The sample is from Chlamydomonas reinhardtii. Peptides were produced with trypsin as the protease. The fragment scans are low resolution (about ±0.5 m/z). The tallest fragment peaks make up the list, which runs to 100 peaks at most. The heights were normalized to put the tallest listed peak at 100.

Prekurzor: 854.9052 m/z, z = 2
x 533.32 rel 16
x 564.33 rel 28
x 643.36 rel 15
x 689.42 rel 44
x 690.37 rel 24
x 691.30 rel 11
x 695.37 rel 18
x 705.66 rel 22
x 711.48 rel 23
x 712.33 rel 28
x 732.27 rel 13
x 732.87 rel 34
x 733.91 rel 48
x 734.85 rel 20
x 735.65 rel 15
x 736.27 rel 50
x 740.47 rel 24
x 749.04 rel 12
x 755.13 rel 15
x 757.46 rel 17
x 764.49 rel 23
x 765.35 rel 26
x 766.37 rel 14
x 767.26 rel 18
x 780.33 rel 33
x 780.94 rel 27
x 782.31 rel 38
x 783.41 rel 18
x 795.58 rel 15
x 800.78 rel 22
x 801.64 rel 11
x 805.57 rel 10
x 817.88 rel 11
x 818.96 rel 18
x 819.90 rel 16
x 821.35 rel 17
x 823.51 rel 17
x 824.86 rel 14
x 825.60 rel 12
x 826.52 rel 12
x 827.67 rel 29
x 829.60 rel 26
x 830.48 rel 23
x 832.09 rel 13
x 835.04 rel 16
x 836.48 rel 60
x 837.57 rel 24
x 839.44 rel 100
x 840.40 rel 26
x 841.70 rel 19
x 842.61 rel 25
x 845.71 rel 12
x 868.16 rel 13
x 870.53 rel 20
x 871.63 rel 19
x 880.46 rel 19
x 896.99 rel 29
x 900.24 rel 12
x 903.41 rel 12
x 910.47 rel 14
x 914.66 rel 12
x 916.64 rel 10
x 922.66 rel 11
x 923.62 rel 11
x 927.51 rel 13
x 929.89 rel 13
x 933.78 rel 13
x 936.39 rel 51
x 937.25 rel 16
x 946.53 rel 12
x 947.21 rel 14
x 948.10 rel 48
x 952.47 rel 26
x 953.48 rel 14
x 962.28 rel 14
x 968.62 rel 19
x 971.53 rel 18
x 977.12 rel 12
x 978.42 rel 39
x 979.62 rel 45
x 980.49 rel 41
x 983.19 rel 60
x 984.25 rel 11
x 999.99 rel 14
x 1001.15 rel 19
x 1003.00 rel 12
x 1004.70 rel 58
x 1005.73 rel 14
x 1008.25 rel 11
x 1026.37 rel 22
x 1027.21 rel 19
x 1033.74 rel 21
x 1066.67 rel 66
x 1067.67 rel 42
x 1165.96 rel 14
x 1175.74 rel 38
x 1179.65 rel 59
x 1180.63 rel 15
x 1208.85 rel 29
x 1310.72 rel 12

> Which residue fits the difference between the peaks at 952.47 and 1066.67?
With a residue mass of 114.04, asparagine (N) matches the gap of 114.20.

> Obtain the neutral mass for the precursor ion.
The m/z less the proton mass (1.00728), all multiplied by 2, is 1707.796 Da.

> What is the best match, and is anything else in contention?
  GEVLMLNIGSMC[Carbamidomethyl]TGAR (prob. 0.99)

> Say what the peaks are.
m/z 564.33: y5
m/z 643.36: b6
m/z 695.37: y6
m/z 740.47: b7-NH3
m/z 757.46: b7
m/z 765.35: y7-NH3
m/z 766.37: y7-NH3 isotope
m/z 782.31: y7
m/z 783.41: y7 isotope
m/z 839.44: y8
m/z 840.40: y8 isotope
m/z 870.53: b8
m/z 927.51: b9
m/z 952.47: y9
m/z 953.48: y9 isotope
m/z 1066.67: y10
m/z 1067.67: y10 isotope
m/z 1179.65: y11
m/z 1180.63: y11 isotope
m/z 1310.72: y12

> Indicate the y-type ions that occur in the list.
y5, y6, y7, y8, y9, y10, y11 and y12.

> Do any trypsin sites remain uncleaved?
No.

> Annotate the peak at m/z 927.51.
m/z 927.51 is identified as b9, representing the first 9 residues (GEVLMLNIG), charge 1+.

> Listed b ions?
b6, b7, b8 and b9.